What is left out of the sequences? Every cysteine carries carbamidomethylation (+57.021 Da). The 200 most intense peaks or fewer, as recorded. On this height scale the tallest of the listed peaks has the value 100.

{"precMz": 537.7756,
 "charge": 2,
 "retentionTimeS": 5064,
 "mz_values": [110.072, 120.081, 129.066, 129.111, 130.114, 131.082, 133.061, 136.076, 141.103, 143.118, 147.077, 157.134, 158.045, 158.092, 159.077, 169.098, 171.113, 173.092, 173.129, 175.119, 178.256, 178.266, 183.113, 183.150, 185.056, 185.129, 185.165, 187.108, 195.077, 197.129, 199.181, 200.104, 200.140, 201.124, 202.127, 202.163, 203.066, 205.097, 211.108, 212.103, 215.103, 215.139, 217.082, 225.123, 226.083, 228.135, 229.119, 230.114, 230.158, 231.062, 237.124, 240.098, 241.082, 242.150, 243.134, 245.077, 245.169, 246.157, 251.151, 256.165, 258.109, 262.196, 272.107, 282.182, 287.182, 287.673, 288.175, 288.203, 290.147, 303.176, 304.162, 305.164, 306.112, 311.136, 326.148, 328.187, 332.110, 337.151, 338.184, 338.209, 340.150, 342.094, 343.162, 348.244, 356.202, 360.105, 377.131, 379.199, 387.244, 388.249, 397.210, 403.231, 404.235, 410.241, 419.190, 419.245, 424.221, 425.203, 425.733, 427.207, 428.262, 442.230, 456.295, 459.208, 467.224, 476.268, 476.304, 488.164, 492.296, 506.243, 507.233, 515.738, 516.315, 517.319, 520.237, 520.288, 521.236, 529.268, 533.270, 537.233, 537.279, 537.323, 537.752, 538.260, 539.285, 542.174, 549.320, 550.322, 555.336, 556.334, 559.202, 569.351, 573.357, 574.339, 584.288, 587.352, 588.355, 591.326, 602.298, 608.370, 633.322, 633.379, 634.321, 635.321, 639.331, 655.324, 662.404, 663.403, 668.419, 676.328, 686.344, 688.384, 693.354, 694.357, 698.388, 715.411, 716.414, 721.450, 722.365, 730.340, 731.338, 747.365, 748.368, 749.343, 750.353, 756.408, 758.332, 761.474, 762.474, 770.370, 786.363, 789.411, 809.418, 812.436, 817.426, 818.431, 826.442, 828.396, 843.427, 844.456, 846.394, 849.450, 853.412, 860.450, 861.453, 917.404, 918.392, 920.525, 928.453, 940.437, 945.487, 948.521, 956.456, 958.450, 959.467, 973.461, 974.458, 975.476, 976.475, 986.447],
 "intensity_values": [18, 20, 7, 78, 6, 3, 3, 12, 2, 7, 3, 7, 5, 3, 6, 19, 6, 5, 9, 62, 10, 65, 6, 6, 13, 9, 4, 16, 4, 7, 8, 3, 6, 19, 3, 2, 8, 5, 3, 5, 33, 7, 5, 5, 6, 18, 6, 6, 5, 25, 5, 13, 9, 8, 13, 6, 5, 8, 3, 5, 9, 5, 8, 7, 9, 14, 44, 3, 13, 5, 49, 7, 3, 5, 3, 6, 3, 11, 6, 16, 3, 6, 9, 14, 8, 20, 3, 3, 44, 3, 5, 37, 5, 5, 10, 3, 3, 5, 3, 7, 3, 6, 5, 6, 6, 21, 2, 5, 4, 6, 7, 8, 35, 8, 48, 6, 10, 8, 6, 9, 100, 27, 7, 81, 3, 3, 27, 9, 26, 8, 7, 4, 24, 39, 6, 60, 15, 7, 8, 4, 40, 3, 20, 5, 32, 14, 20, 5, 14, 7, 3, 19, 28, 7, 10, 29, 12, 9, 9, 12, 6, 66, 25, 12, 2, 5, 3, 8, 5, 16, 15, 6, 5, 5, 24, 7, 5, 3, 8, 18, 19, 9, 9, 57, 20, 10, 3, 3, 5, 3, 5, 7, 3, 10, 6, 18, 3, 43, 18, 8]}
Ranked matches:
1. VDLNLTDER - 99%
Calculated monoisotopic mass: 1073.5353 Da
Explained intensity: 25%
Bonds covered: 8 of 8
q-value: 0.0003
From protein: HTH-type transcriptional regulator TtuA (RHE_CH01122, Q2KB57)
Species: Rhizobium etli
Measured neutral mass: 1073.537 Da
Ions assigned:
747.365 → y6
175.119 → y1
860.450 → y7
304.162 → y2
520.237 → y4
975.476 → y8
633.322 → y5
215.103 → b2
639.331 → b6-NH3
748.368 → y6 13C
634.321 → y5 13C
861.453 → y7 13C
976.475 → y8 13C
187.108 → a2
730.340 → y6-NH3
419.190 → y3
958.450 → y8-NH3
521.236 → y4 13C
343.162 → DLN internal
529.268 → p-NH3++
843.427 → y7-NH3
305.164 → y2 13C
459.208 → LTDE internal
731.338 → y6-NH3 13C
442.230 → b4
328.187 → b3
425.203 → b4-NH3
635.321 → y5 13C2
424.221 → b4-H2O
158.092 → y1-NH3

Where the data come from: Organism of origin: Rhizobium etli CFN 42. Sample details: strain: CFN42; material: free-living cells; setting: free-living culture; time: 6 h growth; medium: minimal medium with ammonium chloride and succinate. Digest: trypsin. Spectra from LTQ, fragmentation method HCD.